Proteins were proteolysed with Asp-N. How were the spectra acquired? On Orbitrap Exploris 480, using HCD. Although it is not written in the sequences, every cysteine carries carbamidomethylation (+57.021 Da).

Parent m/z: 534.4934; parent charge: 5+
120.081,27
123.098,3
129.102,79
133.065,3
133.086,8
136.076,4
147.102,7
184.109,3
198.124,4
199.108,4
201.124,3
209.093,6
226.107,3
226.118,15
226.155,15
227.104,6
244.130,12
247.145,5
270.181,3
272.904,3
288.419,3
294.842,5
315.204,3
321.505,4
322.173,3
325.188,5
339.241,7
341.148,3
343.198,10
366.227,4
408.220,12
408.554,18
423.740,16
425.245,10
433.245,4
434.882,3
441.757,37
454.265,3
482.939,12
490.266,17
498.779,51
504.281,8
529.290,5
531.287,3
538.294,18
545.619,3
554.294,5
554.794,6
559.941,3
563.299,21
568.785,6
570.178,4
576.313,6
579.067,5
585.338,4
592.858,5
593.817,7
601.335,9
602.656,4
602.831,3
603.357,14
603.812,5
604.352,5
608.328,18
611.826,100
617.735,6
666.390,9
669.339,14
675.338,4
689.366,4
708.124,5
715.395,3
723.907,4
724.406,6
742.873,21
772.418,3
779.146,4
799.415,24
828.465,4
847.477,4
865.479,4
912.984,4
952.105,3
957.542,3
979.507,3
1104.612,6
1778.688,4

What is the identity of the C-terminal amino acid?
F (phenylalanine).

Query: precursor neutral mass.
2667.431 Da [(m/z − 1.00728) × 5].

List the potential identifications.
DKVFLKDPKLFDPENPVRAHRF - 0.99

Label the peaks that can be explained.
immonium F 120.081, b2-H2O 226.118, internal-PK 226.155, b2-NH3 227.104, b2 244.130, internal-VF 247.145, y7+++ 294.842, a3 315.204, b3-H2O 325.188, internal-PKL 339.241, internal-PEN 341.148, b3 343.198, b6++ 366.227, y10+++ 408.220, y10+++ iso1 408.554, b7++ 423.740, y7-NH3++ 433.245, y7++ 441.757, internal-LKDP 454.265, b12+++ 482.939, b4 490.266, y8++ 498.779, internal-FLKD 504.281, y9-H2O++ 554.294, y9-H2O++ iso1 554.794, y9++ 563.299, b5-H2O 585.338, b10++ 592.858, internal-PKLFD 601.335, y15+++ 608.328, y10++ 611.826, b11++ 666.390, y11++ 669.339, y17+++ 689.366, b12-NH3++ 715.395, b12++ 723.907, b12++ iso1 724.406, y12++ 742.873, y13++ 799.415, b7-H2O 828.465, y7-NH3 865.479